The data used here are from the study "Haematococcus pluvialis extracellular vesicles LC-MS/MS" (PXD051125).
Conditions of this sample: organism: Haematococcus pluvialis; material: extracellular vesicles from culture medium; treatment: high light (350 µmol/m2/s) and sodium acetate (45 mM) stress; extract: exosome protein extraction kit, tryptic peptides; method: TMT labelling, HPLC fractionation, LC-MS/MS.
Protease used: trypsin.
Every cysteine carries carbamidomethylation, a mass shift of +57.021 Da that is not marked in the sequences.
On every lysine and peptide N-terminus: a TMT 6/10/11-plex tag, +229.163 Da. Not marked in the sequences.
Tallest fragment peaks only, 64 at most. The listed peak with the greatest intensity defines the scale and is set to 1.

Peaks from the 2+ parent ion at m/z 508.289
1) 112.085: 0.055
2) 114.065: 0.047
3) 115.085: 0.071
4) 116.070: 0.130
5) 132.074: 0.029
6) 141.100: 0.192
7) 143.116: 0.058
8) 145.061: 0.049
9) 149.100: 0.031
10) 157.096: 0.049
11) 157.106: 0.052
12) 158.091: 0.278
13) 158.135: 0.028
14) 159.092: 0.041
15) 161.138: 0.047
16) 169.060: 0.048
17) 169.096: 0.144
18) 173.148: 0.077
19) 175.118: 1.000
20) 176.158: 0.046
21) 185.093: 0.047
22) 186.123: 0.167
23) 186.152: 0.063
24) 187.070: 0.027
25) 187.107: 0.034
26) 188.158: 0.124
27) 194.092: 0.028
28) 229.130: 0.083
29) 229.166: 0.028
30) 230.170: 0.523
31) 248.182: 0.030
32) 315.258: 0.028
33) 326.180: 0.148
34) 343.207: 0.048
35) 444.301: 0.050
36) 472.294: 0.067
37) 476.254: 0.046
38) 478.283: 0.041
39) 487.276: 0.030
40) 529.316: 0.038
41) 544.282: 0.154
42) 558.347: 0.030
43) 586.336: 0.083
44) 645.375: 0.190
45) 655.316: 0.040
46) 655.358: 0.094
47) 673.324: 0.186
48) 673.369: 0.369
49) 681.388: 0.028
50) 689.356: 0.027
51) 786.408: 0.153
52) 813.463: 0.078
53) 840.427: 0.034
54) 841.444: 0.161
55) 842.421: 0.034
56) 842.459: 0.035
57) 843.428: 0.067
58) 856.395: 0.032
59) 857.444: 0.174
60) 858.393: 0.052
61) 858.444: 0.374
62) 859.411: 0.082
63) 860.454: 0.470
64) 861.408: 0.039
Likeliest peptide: LEGGSPAR
Confidence in the match: 0.99
Mods: only the fixed ones
Molecular formula: C40[13C]4H75N12[15N]O14
Monoisotopic mass: 1014.5661 Da
Explained intensity: 49%
Measured neutral mass: 1014.563 Da
Peak assignments:
mz,ion
175.118,y1 +R
343.207,y3 +PA
544.282,y6 +GGS
673.324,y7 +E
472.294,b2 +LE
529.316,b3 +G
586.336,b4 +G
673.369,b5 +S
157.106,y1-H2O
158.091,y1-NH3
229.130,y2-NH3
326.180,y3-NH3
655.316,y7-H2O
655.358,b5-H2O
315.258,a1
444.301,a2
558.347,a4
645.375,a5
112.085,immonium R-NH3
230.170,tag ion